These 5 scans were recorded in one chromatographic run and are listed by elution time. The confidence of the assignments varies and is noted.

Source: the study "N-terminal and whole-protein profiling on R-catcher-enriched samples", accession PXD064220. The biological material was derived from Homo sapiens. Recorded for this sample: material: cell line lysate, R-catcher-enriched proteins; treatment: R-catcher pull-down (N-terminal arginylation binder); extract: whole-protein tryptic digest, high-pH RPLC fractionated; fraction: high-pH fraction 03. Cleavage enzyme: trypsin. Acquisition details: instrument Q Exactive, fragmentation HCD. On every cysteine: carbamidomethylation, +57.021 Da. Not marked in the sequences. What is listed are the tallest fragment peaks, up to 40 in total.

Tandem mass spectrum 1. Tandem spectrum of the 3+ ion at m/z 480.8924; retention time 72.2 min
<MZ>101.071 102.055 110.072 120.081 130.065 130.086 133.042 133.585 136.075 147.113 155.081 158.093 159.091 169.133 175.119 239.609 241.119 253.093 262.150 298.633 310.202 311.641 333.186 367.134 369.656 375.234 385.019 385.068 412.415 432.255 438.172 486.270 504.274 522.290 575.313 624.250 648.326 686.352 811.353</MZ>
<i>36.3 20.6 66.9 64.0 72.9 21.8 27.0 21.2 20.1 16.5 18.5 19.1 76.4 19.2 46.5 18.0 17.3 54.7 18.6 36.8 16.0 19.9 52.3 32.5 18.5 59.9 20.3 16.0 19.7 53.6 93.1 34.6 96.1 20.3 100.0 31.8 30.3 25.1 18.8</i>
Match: DHNAWNQAELSR
Reliability: confident, 99%
Next best: nothing close
Fragment ions: y1+ +R = 175.119; y2+ +S = 262.150; y3+ +L = 375.234; y4+ +E = 504.274; y5+ +A = 575.313; b2+ +DH = 253.093; b3+ +N = 367.134; b4+ +A = 438.172; b5+ +W = 624.250; y1-NH3+ = 158.093; y4-H2O+ = 486.270; imm. Q = 101.071; imm. E = 102.055; imm. H = 110.072; imm. W = 159.091

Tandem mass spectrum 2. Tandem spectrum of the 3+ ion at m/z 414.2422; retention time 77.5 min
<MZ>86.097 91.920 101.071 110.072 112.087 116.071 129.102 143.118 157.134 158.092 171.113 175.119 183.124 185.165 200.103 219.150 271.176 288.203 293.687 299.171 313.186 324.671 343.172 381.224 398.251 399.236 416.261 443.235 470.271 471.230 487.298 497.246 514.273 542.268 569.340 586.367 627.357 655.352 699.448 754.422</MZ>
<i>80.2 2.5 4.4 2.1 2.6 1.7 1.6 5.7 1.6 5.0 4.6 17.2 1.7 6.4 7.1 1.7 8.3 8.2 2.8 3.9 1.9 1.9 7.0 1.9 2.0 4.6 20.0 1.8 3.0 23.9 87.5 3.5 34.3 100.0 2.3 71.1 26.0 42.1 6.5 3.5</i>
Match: GIHFSIVSPRK
Reliability: likely, 70%
Next best: KHLEFLGQLR (unlikely, 10%)
The fragments do not clearly separate these candidates.
Fragment ions, taking the likeliest candidate: y4+ = 487.298; y5+ +V = 586.367; y5++ = 293.687; y6+ +I = 699.448; b2+ +GI = 171.113; b5+ +HFS = 542.268; b6+ +I = 655.352; b7+ +V = 754.422; y1-H2O+ = 129.102; y4-NH3+ = 470.271; y5-NH3+ = 569.340; a2+ = 143.118; a5+ = 514.273; a6+ = 627.357; imm. L/I = 86.097; imm. H = 110.072; imm. R-NH3 = 112.087

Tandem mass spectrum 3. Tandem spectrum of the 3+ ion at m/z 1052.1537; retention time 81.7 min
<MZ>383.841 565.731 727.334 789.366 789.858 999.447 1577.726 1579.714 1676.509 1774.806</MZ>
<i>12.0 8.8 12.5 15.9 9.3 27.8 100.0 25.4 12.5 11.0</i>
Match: GTM[+15.9949]SLQDVLTDLSAESEVLDVECEVQDR
Reliability: possible, 60%
Next best: nothing close
Fragment ions: y13++ = 789.366; b15+ = 1577.726

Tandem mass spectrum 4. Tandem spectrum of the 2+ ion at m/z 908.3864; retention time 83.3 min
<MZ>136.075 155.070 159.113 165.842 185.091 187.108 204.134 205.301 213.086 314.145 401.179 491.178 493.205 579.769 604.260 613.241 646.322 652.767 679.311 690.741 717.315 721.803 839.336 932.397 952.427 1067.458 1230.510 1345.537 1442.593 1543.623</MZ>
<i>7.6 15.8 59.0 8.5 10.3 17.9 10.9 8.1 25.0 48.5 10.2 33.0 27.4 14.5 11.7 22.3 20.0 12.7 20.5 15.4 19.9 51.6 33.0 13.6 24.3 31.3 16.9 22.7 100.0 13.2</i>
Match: VGAWGDYDDSAFMEPR
Reliability: probable, 90%
Next best: nothing close
Fragment ions: y5+ = 679.311; y8+ +DSA = 952.427; y9+ +D = 1067.458; y10+ +Y = 1230.510; y11+ +D = 1345.537; imm. Y = 136.075

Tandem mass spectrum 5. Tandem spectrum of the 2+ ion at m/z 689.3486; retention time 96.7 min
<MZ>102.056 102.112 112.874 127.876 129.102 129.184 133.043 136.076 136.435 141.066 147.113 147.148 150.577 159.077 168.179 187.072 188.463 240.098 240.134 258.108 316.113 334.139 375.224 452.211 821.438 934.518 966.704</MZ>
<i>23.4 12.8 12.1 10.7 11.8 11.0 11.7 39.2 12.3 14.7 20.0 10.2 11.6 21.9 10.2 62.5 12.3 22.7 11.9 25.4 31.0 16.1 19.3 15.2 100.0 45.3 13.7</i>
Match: GEEQIGFELVEK
Reliability: confident, 99%
Next best: nothing close
Fragment ions: y1+ +K = 147.113; y3+ +VE = 375.224; y7+ = 821.438; y8+ +I = 934.518; b2+ +GE = 187.072; b3+ +E = 316.113; y1-H2O+ = 129.102; a2+ = 159.077; EQ-H2O internal = 240.098; EQ internal = 258.108; GFE internal = 334.139; imm. E = 102.056